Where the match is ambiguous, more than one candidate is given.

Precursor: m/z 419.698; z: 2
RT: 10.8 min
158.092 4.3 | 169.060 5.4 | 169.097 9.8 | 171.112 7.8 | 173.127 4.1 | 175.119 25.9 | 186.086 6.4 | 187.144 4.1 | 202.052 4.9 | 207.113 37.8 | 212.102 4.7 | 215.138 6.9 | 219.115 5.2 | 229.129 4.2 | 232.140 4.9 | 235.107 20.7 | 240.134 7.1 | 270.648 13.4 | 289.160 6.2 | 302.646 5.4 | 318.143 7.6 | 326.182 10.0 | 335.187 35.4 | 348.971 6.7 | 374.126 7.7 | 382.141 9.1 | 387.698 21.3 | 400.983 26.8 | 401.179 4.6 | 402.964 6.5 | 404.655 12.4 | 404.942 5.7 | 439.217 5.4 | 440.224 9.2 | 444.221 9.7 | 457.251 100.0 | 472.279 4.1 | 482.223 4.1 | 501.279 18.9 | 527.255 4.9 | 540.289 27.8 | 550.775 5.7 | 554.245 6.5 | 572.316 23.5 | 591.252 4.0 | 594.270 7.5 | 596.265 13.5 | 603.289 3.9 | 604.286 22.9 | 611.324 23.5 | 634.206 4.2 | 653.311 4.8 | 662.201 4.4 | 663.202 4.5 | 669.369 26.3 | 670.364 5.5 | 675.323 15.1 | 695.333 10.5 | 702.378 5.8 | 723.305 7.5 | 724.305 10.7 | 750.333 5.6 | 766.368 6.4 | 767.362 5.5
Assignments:
| m/z | ion |
|---|---|
| 175.119 | y1 |
| 457.251 | y4 |
| 229.129 | y4(2+) |
| 604.286 | y5 |
| 302.646 | y5(2+) |
| 675.323 | y6 |
| 235.107 | b2 |
| 382.141 | b3 |
| 158.092 | y1-NH3 |
| 440.224 | y4-NH3 |
| 540.289 | y5-CH4SO |
| 270.648 | y5-CH4SO(2+) |
| 611.324 | y6-CH4SO |
| 318.143 | b3-CH4SO |
| 207.113 | a2 |
| 387.698 | prec-CH4SO(2+) |
Peptide: YAM[+15.9949]PNAR
Assignment confidence: almost certain, 98%
Modifications: oxidation on M3
Measured neutral mass: 837.381 Da
Residues whose order the peaks leave open: P4-A6

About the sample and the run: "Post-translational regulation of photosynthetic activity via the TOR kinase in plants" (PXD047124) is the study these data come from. Sample organism: Nicotiana benthamiana. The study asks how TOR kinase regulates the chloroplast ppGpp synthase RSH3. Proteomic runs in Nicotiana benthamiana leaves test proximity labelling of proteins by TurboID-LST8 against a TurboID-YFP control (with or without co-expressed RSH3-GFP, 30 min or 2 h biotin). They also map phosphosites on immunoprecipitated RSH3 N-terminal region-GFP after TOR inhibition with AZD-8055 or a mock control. The proteins had been digested by trypsin. Instrument used: Q Exactive. Fragmentation used: HCD.